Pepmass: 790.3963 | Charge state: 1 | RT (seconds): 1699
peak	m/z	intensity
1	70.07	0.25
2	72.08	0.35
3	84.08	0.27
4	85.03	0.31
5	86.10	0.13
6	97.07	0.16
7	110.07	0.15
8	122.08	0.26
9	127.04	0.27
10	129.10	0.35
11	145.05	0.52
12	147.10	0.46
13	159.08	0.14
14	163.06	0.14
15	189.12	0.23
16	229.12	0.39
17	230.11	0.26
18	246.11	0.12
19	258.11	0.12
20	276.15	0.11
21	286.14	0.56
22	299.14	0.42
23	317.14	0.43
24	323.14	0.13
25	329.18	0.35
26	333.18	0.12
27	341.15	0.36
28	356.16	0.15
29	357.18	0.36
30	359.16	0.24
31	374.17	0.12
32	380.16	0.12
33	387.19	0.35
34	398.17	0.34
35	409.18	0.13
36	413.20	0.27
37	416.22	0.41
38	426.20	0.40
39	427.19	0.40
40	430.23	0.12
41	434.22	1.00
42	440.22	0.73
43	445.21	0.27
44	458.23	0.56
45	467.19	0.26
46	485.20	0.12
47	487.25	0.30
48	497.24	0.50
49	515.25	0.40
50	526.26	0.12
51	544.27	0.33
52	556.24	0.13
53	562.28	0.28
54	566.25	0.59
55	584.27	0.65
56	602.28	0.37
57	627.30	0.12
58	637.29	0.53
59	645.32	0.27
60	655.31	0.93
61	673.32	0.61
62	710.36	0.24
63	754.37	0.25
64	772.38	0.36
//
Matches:
1) VEGATGSAV | 99%
Chemical formula: C32H55N9O14 | Monoisotopic mass: 789.3868 Da | Error: +2.8 ppm | Explained intensity: 56% | Bonds covered: 7 of 8 | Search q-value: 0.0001 | Protein match: Ubiquitin-associated protein 2-like (UBAP2L, Q14157) | Location: 635-643
Peak labels: 72.08 [imm. V] | 159.08 [TG internal] | 189.12 [y2] | 229.12 [b2] | 230.11 [GAT internal] | 246.11 [TGS internal] | 258.11 [EGA internal] | 276.15 [y3] | 286.14 [b3] | 317.14 [ATGS internal] | 329.18 [a4] | 333.18 [y4] | 357.18 [b4] | 359.16 [EGAT internal] | 416.22 [y5-18] | 430.23 [a5] | 434.22 [y5] | 440.22 [b5-18] | 458.23 [b5] | 487.25 [y6-18] | 497.24 [b6-18] | 515.25 [b6] | 544.27 [y7-18] | 562.28 [y7] | 584.27 [b7-18] | 602.28 [b7] | 645.32 [a8] | 655.31 [b8-18] | 673.32 [b8] | 772.38 [precursor-18]

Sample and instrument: Organism: Homo sapiens. Recorded for this sample: strain: HMy2.C1R transfected with HLA-B*40:02; material: B lymphoblastoid cells; extract: HLA class I-bound peptides (W6/32 immunoaffinity, acid elution). Digestion protocol: none (no protease). Instrument and fragmentation method: Q Exactive, HCD.